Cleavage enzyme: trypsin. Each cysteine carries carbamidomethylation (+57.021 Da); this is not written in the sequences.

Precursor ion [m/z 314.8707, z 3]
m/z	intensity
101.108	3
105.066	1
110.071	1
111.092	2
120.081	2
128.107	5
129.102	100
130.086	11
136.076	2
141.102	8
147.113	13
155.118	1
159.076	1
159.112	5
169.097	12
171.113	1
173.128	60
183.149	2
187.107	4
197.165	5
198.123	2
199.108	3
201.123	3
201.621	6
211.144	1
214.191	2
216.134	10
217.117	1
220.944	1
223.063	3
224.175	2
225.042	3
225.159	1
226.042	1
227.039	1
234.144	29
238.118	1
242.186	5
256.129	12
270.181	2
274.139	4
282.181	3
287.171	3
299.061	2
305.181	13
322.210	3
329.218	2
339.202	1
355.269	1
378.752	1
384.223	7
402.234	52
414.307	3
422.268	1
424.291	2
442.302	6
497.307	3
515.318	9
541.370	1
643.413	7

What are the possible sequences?
VSIKIPASK
Confidence: 0.99

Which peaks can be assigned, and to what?
mz,ion
147.113,y1+
234.144,y2+
305.181,y3+
402.234,y4+
201.621,y4++
515.318,y5+
643.413,y6+
322.210,y6++
378.752,y7++
422.268,y8++
187.107,b2+
541.370,b5+
129.102,y1-H2O+
130.086,y1-NH3+
216.134,y2-H2O+
217.117,y2-NH3+
287.171,y3-H2O+
384.223,y4-H2O+
497.307,y5-H2O+
169.097,b2-H2O+
282.181,b3-H2O+
159.112,a2+
159.076,internal AS
173.128,internal SI-CO
183.149,internal IP-CO
201.123,internal SI
211.144,internal IP
214.191,internal IK-CO
238.118,internal PAS-H2O
242.186,internal IK
256.129,internal PAS
329.218,internal SIK
355.269,internal IKI
442.302,internal SIKI
101.108,immonium K